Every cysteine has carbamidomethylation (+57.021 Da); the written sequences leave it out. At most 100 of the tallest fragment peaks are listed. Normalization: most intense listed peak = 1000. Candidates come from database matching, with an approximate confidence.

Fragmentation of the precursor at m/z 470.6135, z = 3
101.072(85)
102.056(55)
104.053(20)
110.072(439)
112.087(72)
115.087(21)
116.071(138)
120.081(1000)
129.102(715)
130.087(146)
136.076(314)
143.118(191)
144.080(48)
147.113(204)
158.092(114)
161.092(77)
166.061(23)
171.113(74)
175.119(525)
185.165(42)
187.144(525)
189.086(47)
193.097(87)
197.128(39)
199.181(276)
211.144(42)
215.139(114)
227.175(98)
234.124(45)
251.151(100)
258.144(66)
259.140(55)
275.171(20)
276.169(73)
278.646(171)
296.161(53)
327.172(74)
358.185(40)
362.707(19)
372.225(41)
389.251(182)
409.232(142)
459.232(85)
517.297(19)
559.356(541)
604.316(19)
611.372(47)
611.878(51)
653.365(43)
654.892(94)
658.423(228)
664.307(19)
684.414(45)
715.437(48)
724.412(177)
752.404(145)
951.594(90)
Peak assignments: y1 +R = 175.119; y2 +T = 276.169; y3 +L = 389.251; y5 +GI = 559.356; y6 +V = 658.423; y9 +PPV = 951.594; y11(2+) +NR = 611.372; y12(2+) +S = 654.892; b2 +TS = 189.086; b4 +NR = 459.232; b5(2+) +P = 278.646; b6(2+) +P = 327.172; b7 +V = 752.404; y1-17 = 158.092; y2-17 = 259.140; y3-17 = 372.225; a2 = 161.092; a7 = 724.412; internal SNR = 358.185; immonium R-17 = 112.087; y11(2+) isotope = 611.878
Matches:
1. TSNRPPVVGILTR: 0.99
PTMs: none | Molecular formula: C61H108N20O18 | Matched intensity: 35% | Neutral mass: 1408.819 Da | Stretches of unproven order: N3-R4, G9-I10

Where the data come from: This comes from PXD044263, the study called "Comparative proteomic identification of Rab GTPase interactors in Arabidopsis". The sample is from Arabidopsis thaliana. Liquid-grown seedling roots treated with NAA; DTSSP crosslinking, microsome solubilisation in CHAPS, anti-GFP magnetic bead co-IP; short SDS-PAGE, in-gel trypsin digestion; C18 nanoLC 60 min gradient, Q Exactive HF, top-12 HCD. Sample details: strain: Col-0; material: roots; treatment: naphthyl acetic acid; dose: 5 µM; time: 3 days after treatment (17 days growth); medium: 0.3x Murashige and Skoog, 1% sucrose, liquid; extract: anti-GFP co-immunoprecipitation of crosslinked microsomes. Enzymatic digestion was performed using trypsin.